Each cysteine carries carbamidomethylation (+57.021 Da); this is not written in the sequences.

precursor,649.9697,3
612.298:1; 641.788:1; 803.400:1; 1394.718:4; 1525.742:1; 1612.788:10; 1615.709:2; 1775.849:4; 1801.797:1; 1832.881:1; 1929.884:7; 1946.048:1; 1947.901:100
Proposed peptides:
- N(deam)GYSMNHQVIHWFWK 0.95
Modified residues: deamidation on N1
Chemical formula: C92H122N24O22S
Monoisotopic mass: 1946.8886 Da
Error: -0.7 ppm
Matched intensity: 93%
Cleavages seen: 9 of 14
Peaks accounted for:
803.400 → y5
1394.718 → y10
1525.742 → y11
1612.788 → y12
1775.849 → y13
1832.881 → y14
641.788 → b11++
1615.709 → b13
1801.797 → b14
1947.901 → parent

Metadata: The sample material stems from Mus musculus. Conditions of this sample: material: kidney. The protease here was trypsin. The mass spectrometer was timsTOF Pro. Fragment peaks have been charge-reduced to 1+ wherever their charge could be determined.